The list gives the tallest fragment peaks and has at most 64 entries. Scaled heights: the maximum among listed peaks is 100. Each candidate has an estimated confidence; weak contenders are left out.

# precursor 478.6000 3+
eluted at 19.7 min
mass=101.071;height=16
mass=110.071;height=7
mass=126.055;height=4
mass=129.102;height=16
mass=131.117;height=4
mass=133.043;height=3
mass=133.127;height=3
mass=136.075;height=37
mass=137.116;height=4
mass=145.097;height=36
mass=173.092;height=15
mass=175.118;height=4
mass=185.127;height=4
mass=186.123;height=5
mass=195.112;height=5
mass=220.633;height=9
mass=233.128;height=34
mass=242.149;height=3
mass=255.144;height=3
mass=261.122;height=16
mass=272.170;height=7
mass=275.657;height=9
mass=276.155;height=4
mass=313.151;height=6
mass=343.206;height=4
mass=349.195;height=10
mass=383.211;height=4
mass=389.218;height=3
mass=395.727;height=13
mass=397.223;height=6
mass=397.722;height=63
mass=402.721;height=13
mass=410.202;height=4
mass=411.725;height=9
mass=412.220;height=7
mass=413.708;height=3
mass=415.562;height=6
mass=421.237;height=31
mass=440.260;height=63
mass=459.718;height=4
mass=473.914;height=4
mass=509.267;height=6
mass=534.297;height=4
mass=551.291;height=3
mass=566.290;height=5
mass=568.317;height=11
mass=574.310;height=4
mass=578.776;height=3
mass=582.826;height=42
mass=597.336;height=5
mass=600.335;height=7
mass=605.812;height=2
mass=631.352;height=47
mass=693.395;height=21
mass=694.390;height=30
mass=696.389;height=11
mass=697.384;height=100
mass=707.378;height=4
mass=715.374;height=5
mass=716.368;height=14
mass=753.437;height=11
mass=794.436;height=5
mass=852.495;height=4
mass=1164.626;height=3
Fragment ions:
m/z 175.118: y1
m/z 272.170: y2
m/z 343.206: y3
m/z 440.260: y4
m/z 220.633: y4 2+
m/z 568.317: y5
m/z 753.437: y7
m/z 852.495: y8
m/z 534.297: y11 2+
m/z 582.826: y12 2+
m/z 631.352: y13 2+
m/z 421.237: y13 3+
m/z 173.092: b2
m/z 255.144: y2-NH3
m/z 551.291: y5-NH3
m/z 574.310: y12-NH3 2+
m/z 145.097: a2
m/z 242.149: a3
m/z 313.151: int. PGSA
m/z 410.202: int. PPGSA
m/z 412.220: int. PGSAV
m/z 509.267: int. PPGSAV
m/z 101.071: immonium Q
Hits:
1) TAPPGSAVGKQPAPR 0.99
Molecular formula: C62H104N20O19
Calculated monoisotopic mass: 1432.7787 Da
Matched intensity: 40%
Bond coverage: 10 of 14
Protein: Death-inducer obliterator 1 (DIDO1, Q9BTC0)
Organism: Homo sapiens
Order not fixed by the main ion series: T1-A2, G5-A7, G9-K10

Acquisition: The sample was prepared from Homo sapiens. Enzymatic digestion was performed using trypsin. Fragmentation = HCD.